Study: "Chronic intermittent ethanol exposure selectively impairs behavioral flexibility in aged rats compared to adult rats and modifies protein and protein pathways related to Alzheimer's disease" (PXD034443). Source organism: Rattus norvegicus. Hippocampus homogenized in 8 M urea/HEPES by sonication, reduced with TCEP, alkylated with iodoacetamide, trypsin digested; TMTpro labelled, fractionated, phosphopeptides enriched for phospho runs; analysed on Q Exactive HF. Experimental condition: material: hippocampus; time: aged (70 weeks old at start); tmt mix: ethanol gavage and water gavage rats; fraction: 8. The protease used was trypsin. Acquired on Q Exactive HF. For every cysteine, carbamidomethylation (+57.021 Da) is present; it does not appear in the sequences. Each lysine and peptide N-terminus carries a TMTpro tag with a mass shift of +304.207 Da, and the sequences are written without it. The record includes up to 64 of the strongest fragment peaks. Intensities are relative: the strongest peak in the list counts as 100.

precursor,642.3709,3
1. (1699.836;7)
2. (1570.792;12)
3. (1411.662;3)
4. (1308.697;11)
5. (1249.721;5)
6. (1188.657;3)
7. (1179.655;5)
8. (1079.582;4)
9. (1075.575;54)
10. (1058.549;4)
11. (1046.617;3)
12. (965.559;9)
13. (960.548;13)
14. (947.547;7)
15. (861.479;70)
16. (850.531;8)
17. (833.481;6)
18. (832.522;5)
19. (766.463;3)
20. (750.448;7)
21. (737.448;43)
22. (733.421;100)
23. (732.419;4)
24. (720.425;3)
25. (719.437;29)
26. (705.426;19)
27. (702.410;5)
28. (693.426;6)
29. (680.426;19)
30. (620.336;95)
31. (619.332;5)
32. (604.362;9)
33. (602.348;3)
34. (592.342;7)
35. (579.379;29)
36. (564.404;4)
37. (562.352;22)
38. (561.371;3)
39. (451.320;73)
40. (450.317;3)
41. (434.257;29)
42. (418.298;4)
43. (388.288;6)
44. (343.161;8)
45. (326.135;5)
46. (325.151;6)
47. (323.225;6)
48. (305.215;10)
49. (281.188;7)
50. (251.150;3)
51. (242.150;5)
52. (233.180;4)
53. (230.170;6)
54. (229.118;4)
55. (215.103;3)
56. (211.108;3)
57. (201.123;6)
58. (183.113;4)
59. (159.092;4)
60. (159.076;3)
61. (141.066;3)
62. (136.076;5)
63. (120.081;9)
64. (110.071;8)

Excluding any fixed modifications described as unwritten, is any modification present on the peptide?
None.

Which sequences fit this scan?
EWLQVDLGTQK - 99%

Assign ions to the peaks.
141.07: int. GT-H2O
159.08: int. GT
159.09: W immonium
201.12: int. DL-CO
215.10: int. VD
229.12: int. DL
242.15: int. LQ
305.22: tag ion
343.16: int. QVD
434.26: b1
451.32: y1
561.37: y2-H2O
562.35: y2-NH3
579.38: y2
592.34: a2
620.34: b2
680.43: y3
705.43: a3
719.44: y4-H2O
720.43: y4-NH3
733.42: b3
737.45: y4
832.52: y5-H2O
833.48: a4
850.53: y5
861.48: b4
947.55: y6-H2O
960.55: b5
965.56: y6
1046.62: y7-H2O
1058.55: b6-NH3
1075.58: b6
1188.66: b7

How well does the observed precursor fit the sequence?
Error in ppm: -0.3 (calculated m/z 642.3711).